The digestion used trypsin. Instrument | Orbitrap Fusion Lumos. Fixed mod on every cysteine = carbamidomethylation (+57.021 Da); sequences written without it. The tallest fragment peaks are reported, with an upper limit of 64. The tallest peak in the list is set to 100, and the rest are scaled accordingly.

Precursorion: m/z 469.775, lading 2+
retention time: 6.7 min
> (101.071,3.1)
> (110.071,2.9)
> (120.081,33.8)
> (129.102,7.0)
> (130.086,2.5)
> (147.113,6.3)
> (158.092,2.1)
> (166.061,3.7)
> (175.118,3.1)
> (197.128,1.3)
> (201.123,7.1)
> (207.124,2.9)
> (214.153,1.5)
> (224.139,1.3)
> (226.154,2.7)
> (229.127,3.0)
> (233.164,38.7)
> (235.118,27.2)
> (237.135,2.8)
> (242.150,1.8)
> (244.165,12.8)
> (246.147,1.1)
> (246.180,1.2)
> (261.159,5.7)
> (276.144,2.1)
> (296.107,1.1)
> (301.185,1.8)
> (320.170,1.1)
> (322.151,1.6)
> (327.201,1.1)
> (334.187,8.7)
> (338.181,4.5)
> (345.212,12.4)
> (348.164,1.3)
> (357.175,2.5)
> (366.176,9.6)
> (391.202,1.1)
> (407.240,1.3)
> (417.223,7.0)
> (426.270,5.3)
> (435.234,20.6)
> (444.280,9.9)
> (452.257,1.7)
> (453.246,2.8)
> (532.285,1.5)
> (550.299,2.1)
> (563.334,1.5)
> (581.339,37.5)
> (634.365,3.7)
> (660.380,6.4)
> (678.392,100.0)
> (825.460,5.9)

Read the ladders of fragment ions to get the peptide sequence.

In neutral form, the 2+ precursor at m/z 469.775 has a mass of 937.535 Da.

From a start of water plus a proton (19.018), the y ions read from the C-terminal end:
y1 147.113: +128.095 = K
y2 244.165: +97.052 = P
y3 345.212: +101.047 = T
y4 444.280: +99.068 = V
y5 581.339: +137.059 = H
y6 678.392: +97.053 = P
y7 825.460: +147.068 = F
Gap from the last y ion to MH+: 113.08 = L/I

The peptide comes out as LFPHVTPK, calculated mass 937.539 Da. Note that the steps do not separate L from I.

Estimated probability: 99%
Peak assignments:
mz,ion
110.07,immonium H
120.08,immonium F
129.10,y1-H2O
130.09,y1-NH3
147.11,y1
201.12,int(VT)
207.12,int(PH-CO)
226.15,y2-H2O
233.16,a2
235.12,int(PH)
237.14,int(HV)
244.17,y2
261.16,b2
320.17,int(HVT-H2O)
327.20,y3-H2O
334.19,int(PHV)
338.18,int(HVT)
345.21,y3
426.27,y4-H2O
435.23,int(PHVT)
444.28,y4
532.29,int(PHVTP)
563.33,y5-H2O
581.34,y5
660.38,y6-H2O
678.39,y6
825.46,y7